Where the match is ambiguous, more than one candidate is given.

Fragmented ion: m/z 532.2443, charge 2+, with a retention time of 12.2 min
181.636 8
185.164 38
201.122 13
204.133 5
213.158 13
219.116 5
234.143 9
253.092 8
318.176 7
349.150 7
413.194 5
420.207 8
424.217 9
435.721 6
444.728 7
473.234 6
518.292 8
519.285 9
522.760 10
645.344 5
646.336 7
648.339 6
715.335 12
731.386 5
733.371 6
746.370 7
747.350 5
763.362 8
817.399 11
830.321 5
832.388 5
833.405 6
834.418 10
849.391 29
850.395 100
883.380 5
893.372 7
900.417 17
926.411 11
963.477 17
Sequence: YGQYQYNK
Probability: 0.90
Modifications: none | Chemical formula: C49H66N12O15 | Calculated monoisotopic mass: 1062.4771 Da | Intensity explained: 11% | Backbone bonds with an ion: 3 of 7 | Protein: Dehydrodolichyl diphosphate synthase complex subunit NUS1 (NUS1, Q12063) | Residues: 116-123 | Neutral mass: 1062.474 Da | Order not fixed by the main ion series: G2-Q3, Y4-Q5, Y6-K8
Labelled peaks: y3 (424.22), y5 (715.34), y7 (900.42), b3 (349.15), y7-NH3 (883.38)

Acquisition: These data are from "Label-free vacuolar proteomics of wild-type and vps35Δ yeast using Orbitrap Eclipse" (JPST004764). The sample analysed here came from Saccharomyces cerevisiae. Sample conditions: strain: BY4741; material: isolated vacuoles; genotype: vps35 deletion; time: stationary phase. The protease here was trypsin. Fragment spectra were generated by HCD and measured on Orbitrap Eclipse.